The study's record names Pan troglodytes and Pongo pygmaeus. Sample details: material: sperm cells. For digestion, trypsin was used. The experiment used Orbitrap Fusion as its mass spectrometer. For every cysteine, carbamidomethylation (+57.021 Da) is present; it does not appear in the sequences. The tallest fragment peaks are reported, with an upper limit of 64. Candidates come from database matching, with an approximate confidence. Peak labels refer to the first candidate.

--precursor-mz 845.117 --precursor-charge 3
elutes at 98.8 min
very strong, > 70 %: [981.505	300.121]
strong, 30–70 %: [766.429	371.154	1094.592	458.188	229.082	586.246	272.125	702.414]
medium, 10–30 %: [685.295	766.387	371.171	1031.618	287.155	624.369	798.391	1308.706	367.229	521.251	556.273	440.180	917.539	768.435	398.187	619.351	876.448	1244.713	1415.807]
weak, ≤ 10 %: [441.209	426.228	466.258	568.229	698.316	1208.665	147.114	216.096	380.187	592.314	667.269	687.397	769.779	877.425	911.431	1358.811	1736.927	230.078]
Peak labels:
- y8, 981.505
- b3, 300.121
- y6, 766.429
- b4, 371.154
- y9, 1094.592
- b5, 458.188
- b2, 229.082
- b6, 586.246
- a3, 272.125
- y12-H2O++, 702.414
- b8, 798.391
- y11, 1308.706
- y4, 556.273
- b5-H2O, 440.180
- b6-H2O, 568.229
- y1, 147.114
- int. SQ, 216.096
Putative peptide: (ac)-ADAASQVLLGSGLTILSQPLM(ox)YVK
Confidence in the match: 0.99
Competing matches: none close
Monoisotopic mass: 2532.3509 Da
Explained intensity: 62%
Cleavages seen: 12 of 23
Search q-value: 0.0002
Observed mass: 2532.329 Da
Order not shown by the fragments: A1-D2, V7-L8, L9-L13, T14-I15, S17-Q18, P19-L20, M21-V23